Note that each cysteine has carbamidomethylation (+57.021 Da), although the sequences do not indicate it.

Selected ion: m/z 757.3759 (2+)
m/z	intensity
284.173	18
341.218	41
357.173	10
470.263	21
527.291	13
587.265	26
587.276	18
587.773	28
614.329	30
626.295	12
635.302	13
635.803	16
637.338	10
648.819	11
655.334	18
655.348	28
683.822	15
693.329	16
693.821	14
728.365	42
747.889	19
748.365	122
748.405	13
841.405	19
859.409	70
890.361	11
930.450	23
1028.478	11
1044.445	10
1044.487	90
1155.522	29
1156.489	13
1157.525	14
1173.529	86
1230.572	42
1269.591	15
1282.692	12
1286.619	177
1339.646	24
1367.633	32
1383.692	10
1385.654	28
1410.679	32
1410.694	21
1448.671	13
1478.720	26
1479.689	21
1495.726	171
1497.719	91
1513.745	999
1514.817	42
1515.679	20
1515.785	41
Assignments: 284.173 (y2), 527.291 (y4), 614.329 (y5), 728.365 (y6), 859.409 (y7), 930.450 (y8), 1044.487 (y9), 1173.529 (y10), 587.265 (y10^2), 1286.619 (y11), 341.218 (b3), 470.263 (b4), 655.334 (b6), 1230.572 (b11), 1367.633 (b12), 841.405 (y7-H2O), 1155.522 (y10-H2O), 1156.489 (y10-NH3), 1269.591 (y11-NH3), 635.302 (y11-NH3^2), 637.338 (b6-H2O), 1339.646 (a12), 748.365 (p-H2O^2), 1513.745 (p), 357.173 (int(IEN)), 587.773 (y10^2 isotope), 635.803 (y11-NH3^2 isotope)
Shortlist:
1. NIIENAMNSKDHK (prob. 0.99)
PTMs: none
Molecular formula: C62H104N20O22S
Intensity explained: 74%
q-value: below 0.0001
Observed mass: 1512.737 Da
Residues the ladder does not order: N1-I2, K10-D11

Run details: The sample was obtained from Chryseobacterium nematophagum. Sample conditions: material: culture supernatant (secreted proteins); time: overnight culture; extract: TCA precipitation. The digestion used trypsin. MS/MS acquired on timsTOF HT.